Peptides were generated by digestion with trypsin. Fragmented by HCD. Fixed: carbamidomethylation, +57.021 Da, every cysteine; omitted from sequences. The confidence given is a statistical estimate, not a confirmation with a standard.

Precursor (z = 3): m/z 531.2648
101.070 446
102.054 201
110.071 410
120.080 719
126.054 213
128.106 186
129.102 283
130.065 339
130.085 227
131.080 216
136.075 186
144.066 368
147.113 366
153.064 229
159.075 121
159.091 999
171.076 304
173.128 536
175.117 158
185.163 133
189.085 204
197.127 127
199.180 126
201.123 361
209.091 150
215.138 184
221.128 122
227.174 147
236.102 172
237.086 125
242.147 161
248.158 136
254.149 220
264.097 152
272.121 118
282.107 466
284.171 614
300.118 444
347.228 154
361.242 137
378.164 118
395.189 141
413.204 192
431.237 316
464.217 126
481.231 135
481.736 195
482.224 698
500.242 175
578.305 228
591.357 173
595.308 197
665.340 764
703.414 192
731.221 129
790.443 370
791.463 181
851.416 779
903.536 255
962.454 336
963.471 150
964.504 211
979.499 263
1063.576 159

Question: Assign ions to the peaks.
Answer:
Q immonium	101.070
E immonium	102.054
H immonium	110.071
F immonium	120.080
y1-H2O	129.102
y1-NH3	130.085
a1	144.066
y1	147.113
W immonium	159.091
int. LS-CO	173.128
int. LS	201.123
int. QL	242.147
a2	272.121
b2-H2O	282.107
y2	284.171
b2	300.118
b3-H2O	395.189
b3	413.204
y3	431.237
y7-H2O^2	481.231
y7-NH3^2	481.736
b4-H2O	482.224
b4	500.242
y4	578.305
b5-H2O	595.308
y5	665.340
y6	851.416
y7-NH3	962.454

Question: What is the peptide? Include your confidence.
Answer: {"[Acetyl]-EQLSIQWSFFHK": "99%"}

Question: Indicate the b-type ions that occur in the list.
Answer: b2, b3 and b4.

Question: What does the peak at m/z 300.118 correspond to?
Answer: The identity of the m/z 300.118 peak is b2: the first 2 residues (EQ), charge 1+.

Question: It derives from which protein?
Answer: V-set and immunoglobulin domain-containing protein 1 (VSIG1, Q86XK7), residues 53 to 64.